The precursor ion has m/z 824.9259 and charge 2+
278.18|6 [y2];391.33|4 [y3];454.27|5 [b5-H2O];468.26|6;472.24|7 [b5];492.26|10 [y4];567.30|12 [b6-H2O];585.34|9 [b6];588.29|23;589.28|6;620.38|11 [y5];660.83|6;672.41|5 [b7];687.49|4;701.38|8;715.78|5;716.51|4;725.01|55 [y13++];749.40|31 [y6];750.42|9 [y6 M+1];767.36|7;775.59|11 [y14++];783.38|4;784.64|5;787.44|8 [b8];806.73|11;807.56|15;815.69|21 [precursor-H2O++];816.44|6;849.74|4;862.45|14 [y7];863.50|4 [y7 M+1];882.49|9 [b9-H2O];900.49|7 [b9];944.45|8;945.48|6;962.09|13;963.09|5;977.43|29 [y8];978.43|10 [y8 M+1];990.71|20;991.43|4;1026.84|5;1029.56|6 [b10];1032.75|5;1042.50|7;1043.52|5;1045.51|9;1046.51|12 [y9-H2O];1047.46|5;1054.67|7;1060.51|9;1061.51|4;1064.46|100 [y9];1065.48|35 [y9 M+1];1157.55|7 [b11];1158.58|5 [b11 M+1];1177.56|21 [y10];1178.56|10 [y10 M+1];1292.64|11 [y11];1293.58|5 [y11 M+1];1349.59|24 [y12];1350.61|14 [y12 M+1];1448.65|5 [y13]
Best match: VTVGDISDIEQTIMK
Confidence: very strong
Formula: C70H121N17O26S; Calculated monoisotopic mass: 1647.8389 Da; Mass error: -1.0 ppm; Explained intensity: 70%; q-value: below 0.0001; Precursor neutral mass: 1647.837 Da; Residues the ladder does not order: M14-K15

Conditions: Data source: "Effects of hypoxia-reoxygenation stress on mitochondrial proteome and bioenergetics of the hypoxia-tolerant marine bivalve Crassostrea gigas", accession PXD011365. The specimen is from Magallana gigas. Recorded for this sample: material: gill mitochondria; extract: phosphoprotein-enriched mitochondrial proteins. Protein digestion was performed with trypsin. The fragment scans are low resolution (about ±0.5 m/z).